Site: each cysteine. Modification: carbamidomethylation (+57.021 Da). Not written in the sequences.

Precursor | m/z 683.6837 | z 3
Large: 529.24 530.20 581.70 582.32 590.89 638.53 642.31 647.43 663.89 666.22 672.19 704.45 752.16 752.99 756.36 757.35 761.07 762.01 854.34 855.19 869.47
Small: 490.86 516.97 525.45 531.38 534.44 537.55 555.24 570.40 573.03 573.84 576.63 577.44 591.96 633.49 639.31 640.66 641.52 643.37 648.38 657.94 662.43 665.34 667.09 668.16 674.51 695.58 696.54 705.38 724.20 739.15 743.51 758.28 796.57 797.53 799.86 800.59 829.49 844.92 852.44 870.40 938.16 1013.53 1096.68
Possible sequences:
#1 QGEDVHATAASLLNLPAGER (high)
PTMs: none
Formula: C86H141N27O31
Matched intensity: 48%
Bond coverage: 8 of 19
Protein's organism: Chlamydomonas reinhardtii
Measured neutral mass: 2048.029 Da
Stretches of unproven order: Q1-H6, A7-A10, L15-A17, G18-E19
Assignments:
m/z 642.31: y(6)+
m/z 756.36: y(7)+
m/z 869.47: y(8)+
m/z 666.22: b(6)+
m/z 490.86: b(10)++
m/z 534.44: b(11)++
m/z 590.89: b(12)++
m/z 647.43: b(13)++
m/z 704.45: b(14)++
m/z 844.92: b(17)++
m/z 938.16: b(19)++
m/z 852.44: y(8)-NH3+
m/z 581.70: b(12)-H2O++
m/z 638.53: b(13)-H2O++
m/z 529.24: y(5)+ or b(5)+
m/z 761.07: y(15)++ or b(15)++
m/z 643.37: y(6)+ 13C
m/z 667.09: b(6)+ 13C
m/z 757.35: y(7)+ 13C
m/z 870.40: y(8)+ 13C

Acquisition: Sample species: Chlamydomonas reinhardtii. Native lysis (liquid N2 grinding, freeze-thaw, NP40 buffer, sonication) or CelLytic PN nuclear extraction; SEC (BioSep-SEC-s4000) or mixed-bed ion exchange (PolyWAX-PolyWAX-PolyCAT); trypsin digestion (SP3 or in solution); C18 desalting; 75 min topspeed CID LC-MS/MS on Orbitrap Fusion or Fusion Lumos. Recorded for this sample: run type: fraction series; material: whole cells; fraction: 50. Proteolysis: trypsin. Fragment ions were generated by CID. The fragment scans are low resolution (about ±0.5 m/z).